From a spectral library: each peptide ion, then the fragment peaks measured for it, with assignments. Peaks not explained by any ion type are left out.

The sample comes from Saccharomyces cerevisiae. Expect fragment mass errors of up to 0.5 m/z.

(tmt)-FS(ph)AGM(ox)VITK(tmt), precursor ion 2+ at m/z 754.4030
376.22 66 y1
590.62 100 y3
615.22 23 b3
689.50 87 y4
721.25 7 b5-H3PO4
745.45 50 precursor-H2O 2+
791.39 12 a5
801.34 7 b5-H2O
819.44 64 b5
875.53 18 y6-H2O
918.49 69 b6
1033.56 44 y8-H3PO4
1132.43 43 b8
1133.45 7 b8 13C
P(correct): 0.95

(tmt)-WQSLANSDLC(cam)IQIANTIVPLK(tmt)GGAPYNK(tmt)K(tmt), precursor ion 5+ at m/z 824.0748
631.44 7 b3
725.40 16 y14 3+
744.38 8 b4
763.49 53 y15 3+
787.23 100 y16 3+
815.43 7 b5
867.58 43 y18 3+
880.16 45 b13 2+
905.21 20 y19 3+
915.75 15 b14 2+
930.60 13 y11 2+
1023.49 17 b16 2+
1129.24 24 b18 2+
1244.59 6 b9
P(correct): 0.99

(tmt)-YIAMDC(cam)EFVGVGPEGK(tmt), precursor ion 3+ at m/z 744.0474
330.38 25 y4 2+
358.79 12 y5 2+
376.25 19 y1
433.27 14 y2
436.89 18 y7 2+
556.93 9 b7 2+
562.37 6 y3
621.51 7 b8-H2O 2+
630.67 63 b8 2+
659.44 71 y4
660.52 20 y4 13C
680.20 82 b9 2+
708.76 87 b10 2+
716.44 100 y5
717.46 36 y5 13C
758.25 58 b11 2+
786.79 80 b12 2+
815.54 7 y6
823.45 6 b5
1112.43 10 b7
1113.37 9 b7 13C
1259.46 7 b8
1260.47 7 b8 13C
1571.70 5 b12
P(correct): 0.99

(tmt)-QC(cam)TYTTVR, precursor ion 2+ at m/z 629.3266
330.18 8 a1
358.06 17 b1
375.11 5 y3
475.96 9 y4
518.25 16 b2
591.17 4 a3
619.05 20 b3
620.30 100 precursor-H2O 2+
740.36 16 y6
782.31 27 b4
865.23 5 b5-H2O
883.15 28 b5 or y7-NH3
900.25 50 y7
966.28 27 b6-H2O
984.28 30 b6
1065.29 25 b7-H2O
1083.27 28 b7
1084.29 5 b7 13C
P(correct): 0.99